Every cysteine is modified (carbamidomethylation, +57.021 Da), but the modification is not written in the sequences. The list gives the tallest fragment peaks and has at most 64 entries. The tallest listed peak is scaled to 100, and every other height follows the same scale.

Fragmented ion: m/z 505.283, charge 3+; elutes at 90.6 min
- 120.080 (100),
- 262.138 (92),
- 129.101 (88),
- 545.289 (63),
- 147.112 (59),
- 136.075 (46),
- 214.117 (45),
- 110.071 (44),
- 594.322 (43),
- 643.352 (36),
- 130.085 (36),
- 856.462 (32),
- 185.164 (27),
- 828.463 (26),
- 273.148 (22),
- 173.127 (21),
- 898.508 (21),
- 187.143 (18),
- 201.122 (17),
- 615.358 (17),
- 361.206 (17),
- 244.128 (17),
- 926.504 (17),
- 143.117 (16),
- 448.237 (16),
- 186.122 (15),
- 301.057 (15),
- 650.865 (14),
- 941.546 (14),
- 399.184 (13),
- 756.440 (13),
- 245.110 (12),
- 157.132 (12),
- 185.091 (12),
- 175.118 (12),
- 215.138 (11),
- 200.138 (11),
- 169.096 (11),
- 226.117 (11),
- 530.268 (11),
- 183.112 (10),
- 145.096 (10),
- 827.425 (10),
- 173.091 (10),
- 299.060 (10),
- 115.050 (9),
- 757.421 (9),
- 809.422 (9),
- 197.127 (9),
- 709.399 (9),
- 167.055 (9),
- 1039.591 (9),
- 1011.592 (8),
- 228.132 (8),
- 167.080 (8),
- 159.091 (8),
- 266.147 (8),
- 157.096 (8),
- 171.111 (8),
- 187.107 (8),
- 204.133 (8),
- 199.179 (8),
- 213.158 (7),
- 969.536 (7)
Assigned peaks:
147.112 → y1 +K
262.138 → y2 +D
361.206 → y3 +V
448.237 → y4 +S
545.289 → y5 +P
273.148 → y5++
594.322 → y10++
650.865 → y11++ +I
115.050 → b2 +GG
214.117 → b3 +V
709.399 → b7
856.462 → b8 +F
969.536 → b9 +I
129.101 → y1-H2O
130.085 → y1-NH3
244.128 → y2-H2O
245.110 → y2-NH3
186.122 → a3
828.463 → a8
941.546 → a9
757.421 → prec++
157.096 → internal GV
167.080 → internal PS-H2O
169.096 → internal SV-H2O
185.091 → internal PS
185.164 → internal VI-CO
187.107 → internal SV
213.158 → internal VI
399.184 → internal PSVD
530.268 → internal PREF
643.352 → internal PREFI
120.080 → Imm-F
Rank 1: GGVIPREFIPSVDK (confident)
Modifications: none | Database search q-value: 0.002 | Measured neutral mass: 1512.827 Da | Order taken from the database: P5-E7

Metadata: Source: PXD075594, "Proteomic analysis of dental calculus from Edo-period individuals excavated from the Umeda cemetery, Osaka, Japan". Palaeoproteomic analysis of dental calculus from premodern commoners buried in an urban cemetery, used to identify dietary proteins and assess the accessibility of food items. Calculus from each individual was extracted separately, and EDTA and pellet fractions were analysed by LC-MS/MS alongside bone collagen stable isotope analysis. Recorded for this sample: organism: Homo sapiens; material: dental calculus (archaeological). Enzyme: trypsin. The measurements used Q Exactive Plus as the mass spectrometer and HCD for fragmentation.